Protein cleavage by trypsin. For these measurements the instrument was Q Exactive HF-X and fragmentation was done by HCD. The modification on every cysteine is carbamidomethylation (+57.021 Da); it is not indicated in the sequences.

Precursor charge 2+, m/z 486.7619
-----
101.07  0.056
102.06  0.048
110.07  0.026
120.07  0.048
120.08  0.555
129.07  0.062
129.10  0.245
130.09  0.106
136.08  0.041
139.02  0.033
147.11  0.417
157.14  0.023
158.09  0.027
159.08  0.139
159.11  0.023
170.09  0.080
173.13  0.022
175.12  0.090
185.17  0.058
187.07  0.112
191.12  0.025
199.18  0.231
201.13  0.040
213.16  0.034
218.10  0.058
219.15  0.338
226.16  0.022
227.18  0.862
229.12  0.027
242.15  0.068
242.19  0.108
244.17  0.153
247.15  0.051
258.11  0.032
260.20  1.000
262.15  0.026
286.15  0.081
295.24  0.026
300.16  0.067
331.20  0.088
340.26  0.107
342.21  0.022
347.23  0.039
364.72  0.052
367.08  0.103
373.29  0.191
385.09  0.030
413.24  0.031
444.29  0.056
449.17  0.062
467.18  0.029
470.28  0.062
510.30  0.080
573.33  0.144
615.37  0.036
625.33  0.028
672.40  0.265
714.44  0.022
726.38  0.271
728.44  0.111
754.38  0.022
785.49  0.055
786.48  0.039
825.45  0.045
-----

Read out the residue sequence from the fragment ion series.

The precursor ion at m/z 486.7619 carries charge 2+, so its neutral mass is 971.509 Da.

y-ion ladder, read starting at the C-terminus, from H2O plus a proton (19.018):
y1 147.11: +128.09 = K
y2 260.20: +113.09 = L/I
y3 347.23: +87.03 = S
y4 510.30: +163.07 = Y
y5 625.33: +115.03 = D
y6 726.38: +101.05 = T
y7 825.45: +99.07 = V
Mass difference, last y ion to MH+: 147.07 = F

matched_peptide = FVTDYSIK; calculated_mass = 971.496 Da. The mass differences alone cannot distinguish L from I.

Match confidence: 99%
Fragment matches: 260.20 y2 | 120.08 imm. F | 147.11 y1 | 219.15 a2 | 726.38 y6 | 129.10 y1-18 | 242.19 y2-18 | 130.09 y1-17 | 510.30 y4 | 247.15 b2 | 825.45 y7 | 136.08 imm. Y | 347.23 y3 | 467.18 TDYS internal | 625.33 y5
Looks chimeric with: DAIVEISPK, 2+, precursor 486.28. Ions: 187.07 b2 | 244.17 y2 | 300.16 b3 | 331.20 y3 | 444.29 y4 | 573.33 y5 | 672.40 y6 | 785.49 y7